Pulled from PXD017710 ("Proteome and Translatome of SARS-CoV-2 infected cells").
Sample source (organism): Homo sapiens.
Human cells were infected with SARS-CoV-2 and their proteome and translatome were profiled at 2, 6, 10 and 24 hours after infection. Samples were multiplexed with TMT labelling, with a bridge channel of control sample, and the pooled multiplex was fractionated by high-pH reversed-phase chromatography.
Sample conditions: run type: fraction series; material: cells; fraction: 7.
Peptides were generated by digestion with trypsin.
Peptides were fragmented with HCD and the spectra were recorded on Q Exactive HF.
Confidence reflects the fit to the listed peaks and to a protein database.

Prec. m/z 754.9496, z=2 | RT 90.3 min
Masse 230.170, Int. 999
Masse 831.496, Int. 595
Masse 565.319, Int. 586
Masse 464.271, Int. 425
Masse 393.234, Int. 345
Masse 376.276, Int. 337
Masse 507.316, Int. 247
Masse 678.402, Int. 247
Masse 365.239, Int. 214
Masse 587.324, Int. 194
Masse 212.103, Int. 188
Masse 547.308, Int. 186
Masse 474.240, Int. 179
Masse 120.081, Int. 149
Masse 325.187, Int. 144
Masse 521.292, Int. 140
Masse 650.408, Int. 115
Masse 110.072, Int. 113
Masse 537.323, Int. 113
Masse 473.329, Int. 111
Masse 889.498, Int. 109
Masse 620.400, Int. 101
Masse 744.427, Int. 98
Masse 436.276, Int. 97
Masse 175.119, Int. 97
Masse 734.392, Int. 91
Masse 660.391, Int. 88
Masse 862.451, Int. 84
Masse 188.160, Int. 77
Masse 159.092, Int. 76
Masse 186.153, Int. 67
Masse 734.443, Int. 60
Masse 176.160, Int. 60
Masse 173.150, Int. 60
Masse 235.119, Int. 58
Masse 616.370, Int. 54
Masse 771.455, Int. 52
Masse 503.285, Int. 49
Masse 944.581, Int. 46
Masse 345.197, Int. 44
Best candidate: (tmt)-YATLPNIMK(tmt) (0.99)
Modified residues: a TMT 6/10/11-plex tag on the N-terminus and a TMT 6/10/11-plex tag on K9
Monoisotopic mass: 1507.8838 Da
Intensity explained: 74%
Bond coverage: 8 of 8
Protein's organism: Homo sapiens
Neutral mass: 1507.885 Da
Residues whose order the peaks leave open: none
Matched peaks: tag ion 230.170; y5 831.496; b3 565.319; b2 464.271; b1 393.234; y1 376.276; y2 507.316; b4 678.402; a1 365.239; PN internal 212.103; b3-H2O 547.308; LPN internal 325.187; a4 650.408; a3 537.323; b6 889.498; y3 620.400; a2 436.276; b4-H2O 660.391; y4 734.443; y6 944.581